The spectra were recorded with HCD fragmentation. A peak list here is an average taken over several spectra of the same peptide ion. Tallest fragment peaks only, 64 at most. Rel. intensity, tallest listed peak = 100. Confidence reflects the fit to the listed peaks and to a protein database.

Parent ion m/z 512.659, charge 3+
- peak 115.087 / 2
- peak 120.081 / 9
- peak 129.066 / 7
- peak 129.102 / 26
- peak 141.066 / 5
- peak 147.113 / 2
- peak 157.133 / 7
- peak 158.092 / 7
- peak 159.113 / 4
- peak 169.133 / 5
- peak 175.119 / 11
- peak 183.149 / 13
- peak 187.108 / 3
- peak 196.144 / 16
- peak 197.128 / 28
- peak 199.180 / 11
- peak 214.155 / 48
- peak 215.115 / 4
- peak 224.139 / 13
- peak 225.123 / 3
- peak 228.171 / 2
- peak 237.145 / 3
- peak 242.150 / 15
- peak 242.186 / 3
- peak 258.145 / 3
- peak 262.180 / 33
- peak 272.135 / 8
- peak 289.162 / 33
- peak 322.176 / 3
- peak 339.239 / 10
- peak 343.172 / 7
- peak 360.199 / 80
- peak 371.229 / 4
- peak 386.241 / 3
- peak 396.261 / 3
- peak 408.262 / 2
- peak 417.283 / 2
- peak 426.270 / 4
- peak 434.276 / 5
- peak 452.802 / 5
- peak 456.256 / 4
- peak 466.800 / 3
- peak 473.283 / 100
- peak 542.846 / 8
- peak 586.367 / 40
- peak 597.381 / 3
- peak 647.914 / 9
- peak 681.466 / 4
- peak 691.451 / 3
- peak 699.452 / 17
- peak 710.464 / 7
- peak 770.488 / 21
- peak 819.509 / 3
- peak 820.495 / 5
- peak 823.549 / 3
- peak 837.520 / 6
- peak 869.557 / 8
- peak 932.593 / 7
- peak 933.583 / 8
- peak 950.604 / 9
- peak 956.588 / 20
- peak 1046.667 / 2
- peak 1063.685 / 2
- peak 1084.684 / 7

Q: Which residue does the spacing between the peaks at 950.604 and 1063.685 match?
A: Delta = 113.081; match: leucine or isoleucine (L/I) (residue mass 113.084).

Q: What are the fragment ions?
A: 473.283 y5, 360.199 y4, 214.155 a2, 586.367 y6, 289.162 y3, 770.488 y8, 956.588 y10, 699.452 y7, 242.150 b2, 224.139 b2-H2O, 175.119 y1, 339.239 int. PLK, 647.914 y13++, 950.604 b9, 542.846 y11++, 272.135 y3-NH3, 869.557 y9, 933.583 b9-NH3, 158.092 y1-NH3, 129.066 int. AG, 1084.684 y11, 932.593 b9-H2O, 343.172 y4-NH3, 837.520 b8, 434.276 b4-H2O, 820.495 b8-NH3, 456.256 y5-NH3, 426.270 int. PLKS, 159.113 int. SV-CO, 371.229 int. SVAL, 215.115 y2-NH3, 386.241 int. KSVA, 225.123 b2-NH3, 258.145 int. SVA, 819.509 b8-H2O, 237.145 y5++, 322.176 b3-NH3, 242.186 int. LK, 187.108 int. SV, 466.800 b9-H2O++, 1063.685 b10, 1046.667 b10-NH3

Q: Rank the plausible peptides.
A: QLPLKSVALILAGGR
Certainty: confident, 99%

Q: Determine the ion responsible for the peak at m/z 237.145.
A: Identity of m/z 237.145: y5++ - the last 5 residues (LAGGR), charge 2+.

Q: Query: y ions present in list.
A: y1, y3, y4, y5, y6, y7, y8, y9, y10, y11 and y13.

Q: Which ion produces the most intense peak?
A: m/z 473.283 = y5; the last 5 residues (LAGGR), charge 1+.